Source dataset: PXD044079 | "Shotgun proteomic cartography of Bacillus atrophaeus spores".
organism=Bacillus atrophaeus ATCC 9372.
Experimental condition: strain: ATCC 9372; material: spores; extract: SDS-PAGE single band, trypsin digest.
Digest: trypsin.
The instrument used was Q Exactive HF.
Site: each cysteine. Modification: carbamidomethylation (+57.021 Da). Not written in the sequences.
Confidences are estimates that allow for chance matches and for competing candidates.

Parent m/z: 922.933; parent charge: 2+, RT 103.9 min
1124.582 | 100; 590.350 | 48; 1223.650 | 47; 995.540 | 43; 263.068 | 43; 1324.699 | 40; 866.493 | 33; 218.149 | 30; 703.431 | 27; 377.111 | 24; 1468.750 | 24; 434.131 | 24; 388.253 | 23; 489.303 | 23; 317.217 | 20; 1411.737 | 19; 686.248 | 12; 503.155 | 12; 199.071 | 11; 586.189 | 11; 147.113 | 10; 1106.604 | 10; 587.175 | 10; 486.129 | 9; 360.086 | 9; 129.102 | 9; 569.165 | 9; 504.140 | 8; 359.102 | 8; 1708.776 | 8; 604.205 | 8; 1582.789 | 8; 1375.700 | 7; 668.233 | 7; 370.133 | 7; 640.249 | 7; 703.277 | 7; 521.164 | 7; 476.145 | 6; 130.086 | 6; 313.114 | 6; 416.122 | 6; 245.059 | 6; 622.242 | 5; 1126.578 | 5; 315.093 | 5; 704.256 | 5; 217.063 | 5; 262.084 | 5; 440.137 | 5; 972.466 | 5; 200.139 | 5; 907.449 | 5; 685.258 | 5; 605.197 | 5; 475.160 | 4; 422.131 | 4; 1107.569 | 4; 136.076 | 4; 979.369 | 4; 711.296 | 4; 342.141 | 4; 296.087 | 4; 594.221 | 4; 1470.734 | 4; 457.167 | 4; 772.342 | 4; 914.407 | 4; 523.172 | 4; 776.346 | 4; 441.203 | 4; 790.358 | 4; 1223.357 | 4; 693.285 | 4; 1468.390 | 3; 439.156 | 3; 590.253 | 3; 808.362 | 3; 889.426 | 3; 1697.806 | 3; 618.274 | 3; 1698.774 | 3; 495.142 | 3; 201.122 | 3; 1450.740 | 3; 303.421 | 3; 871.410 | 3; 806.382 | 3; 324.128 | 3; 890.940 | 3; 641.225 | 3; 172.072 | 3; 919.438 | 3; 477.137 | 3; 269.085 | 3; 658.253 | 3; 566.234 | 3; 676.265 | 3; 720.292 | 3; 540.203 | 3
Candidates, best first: {"M(+15.99)DNGSTVEEYITTAVAK": 0.99}
Molecular formula: C77H125N19O31S; Calculated mass: 1843.8510 Da; Explained intensity: 73%; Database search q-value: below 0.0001; Protein match: Elongation factor Ts (tsf, A0ABM5LWE4); Stretches of unproven order: none
Annotated peaks:
129.102: y1-H2O
130.086: y1-NH3
136.076: Imm-Y
147.113: y1
172.072: internal-NG
199.071: b2-CH4SO
200.139: y2-H2O
201.122: y2-NH3
218.149: y2
245.059: b2-H2O
263.068: b2
313.114: b3-CH4SO
317.217: y3
359.102: b3-H2O
360.086: b3-NH3
370.133: b4-CH4SO
377.111: b3
388.253: y4
416.122: b4-H2O
434.131: b4
457.167: b5-CH4SO
489.303: y5
503.155: b5-H2O
504.140: b5-NH3
521.164: b5
590.350: y6
604.205: b6-H2O
703.277: b7-H2O
703.431: y7
704.256: b7-NH3
866.493: y8
914.407: precursor-NH3++
979.369: b9
995.540: y9
1107.569: y10-NH3
1124.582: y10
1223.650: y11
1324.699: y12
1411.737: y13
1450.740: y14-H2O
1468.750: y14
1582.789: y15
1697.806: y16